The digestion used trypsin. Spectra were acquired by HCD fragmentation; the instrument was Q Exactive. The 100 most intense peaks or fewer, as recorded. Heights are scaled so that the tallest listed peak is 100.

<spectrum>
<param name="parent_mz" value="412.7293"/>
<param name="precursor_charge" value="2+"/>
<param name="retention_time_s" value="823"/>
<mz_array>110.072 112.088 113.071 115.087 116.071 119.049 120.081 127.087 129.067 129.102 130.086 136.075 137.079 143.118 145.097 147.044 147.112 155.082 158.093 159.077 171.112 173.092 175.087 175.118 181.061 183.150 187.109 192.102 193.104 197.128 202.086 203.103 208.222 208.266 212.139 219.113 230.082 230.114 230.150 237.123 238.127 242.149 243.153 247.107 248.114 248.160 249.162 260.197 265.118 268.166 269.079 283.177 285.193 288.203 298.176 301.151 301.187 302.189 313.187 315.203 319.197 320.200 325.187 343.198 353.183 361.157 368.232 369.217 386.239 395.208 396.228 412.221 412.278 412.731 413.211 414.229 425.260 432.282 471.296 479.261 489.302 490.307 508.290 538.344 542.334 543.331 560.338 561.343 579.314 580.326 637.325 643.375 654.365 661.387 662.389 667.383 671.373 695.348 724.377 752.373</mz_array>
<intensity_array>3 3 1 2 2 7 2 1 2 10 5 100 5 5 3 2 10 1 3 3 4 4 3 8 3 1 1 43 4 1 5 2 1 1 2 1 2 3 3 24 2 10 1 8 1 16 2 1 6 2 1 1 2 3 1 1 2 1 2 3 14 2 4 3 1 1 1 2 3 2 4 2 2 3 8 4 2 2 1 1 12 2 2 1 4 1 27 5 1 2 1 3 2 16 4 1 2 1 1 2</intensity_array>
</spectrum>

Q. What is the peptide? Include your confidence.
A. YTAGLATK
Est. probability: 0.99

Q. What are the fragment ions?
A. [(129.07, "int(AG)"), (129.10, "y1-18"), (130.09, "y1-17"), (136.08, "Y immonium"), (137.08, "Y immonium+i"), (143.12, "int(GL-28)"), (145.10, "int(TA-28)"), (147.11, "y1"), (155.08, "int(TA-18)"), (171.11, "int(GL)"), (173.09, "int(TA)"), (230.11, "int(TAG)"), (230.15, "y2-18"), (237.12, "a2"), (238.13, "a2+i"), (242.15, "int(AGL)"), (243.15, "int(AGL)+i"), (247.11, "b2-18"), (248.16, "y2"), (249.16, "y2+i"), (265.12, "b2"), (301.19, "y3-18"), (313.19, "int(AGLA)"), (319.20, "y3"), (320.20, "y3+i"), (343.20, "int(TAGL)"), (412.73, "precursor^2"), (432.28, "y4"), (471.30, "y5-18"), (489.30, "y5"), (490.31, "y5+i"), (542.33, "y6-18"), (560.34, "y6"), (561.34, "y6+i"), (643.38, "y7-18"), (661.39, "y7"), (662.39, "y7+i")]

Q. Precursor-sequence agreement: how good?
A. The calculated m/z is 412.7293, so the error is +0.1 ppm.

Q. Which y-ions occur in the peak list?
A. y1, y2, y3, y4, y5, y6 and y7.